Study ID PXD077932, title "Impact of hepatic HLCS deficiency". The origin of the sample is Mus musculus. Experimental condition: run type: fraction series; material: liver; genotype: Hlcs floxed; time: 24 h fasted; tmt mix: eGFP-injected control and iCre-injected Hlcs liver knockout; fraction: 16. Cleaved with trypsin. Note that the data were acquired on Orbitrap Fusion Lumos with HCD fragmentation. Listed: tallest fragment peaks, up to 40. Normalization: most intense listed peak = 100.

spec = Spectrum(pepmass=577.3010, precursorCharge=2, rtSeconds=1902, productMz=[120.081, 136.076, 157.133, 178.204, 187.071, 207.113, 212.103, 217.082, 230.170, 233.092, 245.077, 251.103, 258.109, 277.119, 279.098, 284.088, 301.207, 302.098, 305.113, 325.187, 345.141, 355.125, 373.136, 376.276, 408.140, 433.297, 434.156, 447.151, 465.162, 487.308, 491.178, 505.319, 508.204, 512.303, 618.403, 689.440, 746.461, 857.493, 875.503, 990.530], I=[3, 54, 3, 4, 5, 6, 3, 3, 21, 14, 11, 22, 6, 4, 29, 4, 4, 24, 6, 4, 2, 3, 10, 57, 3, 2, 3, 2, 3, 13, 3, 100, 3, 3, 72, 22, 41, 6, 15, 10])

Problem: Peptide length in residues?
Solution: Its length is 8 residues.

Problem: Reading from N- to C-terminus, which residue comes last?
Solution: Lysine (K)

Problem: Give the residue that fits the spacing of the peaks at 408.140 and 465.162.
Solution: The match is glycine (G): gap 57.022, residue mass 57.021.

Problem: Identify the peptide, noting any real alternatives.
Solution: YDEGAIEK(tmt)
ID confidence: 0.99

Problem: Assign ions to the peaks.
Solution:
376.276  y1
505.319  y2
618.403  y3
689.440  y4
746.461  y5
875.503  y6
990.530  y7
279.098  b2
408.140  b3
465.162  b4
487.308  y2-H2O
857.493  y6-H2O
447.151  b4-H2O
251.103  a2
187.071  int EG
217.082  int DE-CO
245.077  int DE
258.109  int EGA
284.088  int DEG-H2O
302.098  int DEG
373.136  int DEGA
136.076  imm(Y)
230.170  tag ion

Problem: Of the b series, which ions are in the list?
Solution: b2, b3 and b4.